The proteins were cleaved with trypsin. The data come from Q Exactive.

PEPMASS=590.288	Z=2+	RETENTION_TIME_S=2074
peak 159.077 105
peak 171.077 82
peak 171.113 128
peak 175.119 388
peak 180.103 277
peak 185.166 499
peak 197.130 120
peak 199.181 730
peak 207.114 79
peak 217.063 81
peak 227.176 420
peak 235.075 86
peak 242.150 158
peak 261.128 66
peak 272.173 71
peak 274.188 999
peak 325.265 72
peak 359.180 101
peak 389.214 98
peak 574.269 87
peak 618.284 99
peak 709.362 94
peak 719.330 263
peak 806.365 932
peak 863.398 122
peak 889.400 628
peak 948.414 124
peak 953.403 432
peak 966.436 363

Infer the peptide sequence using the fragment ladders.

In neutral form, the 2+ precursor at m/z 590.288 has a mass of 1178.561 Da.

Reading from the C-terminal end, the y series starts at water plus a proton (19.018):
y1 175.119: +156.101 = R
y2 274.188: +99.069 = V
y3 389.214: +115.026 = D
y5 618.284: +229.070 = a gap, perhaps D + N
y6 719.330: +101.046 = T
y7 806.365: +87.035 = S
y8 953.403: +147.038 = M(+15.99)
Delta (MH+ - last y): 226.17 = a gap consistent with L/I + L/I

Partial sequence: {226.17}M[Oxidation]ST{229.070}DVR.

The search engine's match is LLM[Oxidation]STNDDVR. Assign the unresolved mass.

226.17 Da is LL, whose residues add up to 226.168.
229.070 Da is ND, whose residues add up to 229.070.
The peptide's calculated mass is 1178.560 Da.

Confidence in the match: 99%
Labelled peaks: y1 175.119, a2 199.181, M[Oxidation]S-H2O internal 217.063, b2 227.176, M[Oxidation]S internal 235.075, LM[Oxidation] internal 261.128, y2 274.188, y3 389.214, y5 618.284, y6 719.330, y7 806.365, y8-CH4SO 889.400, y8 953.403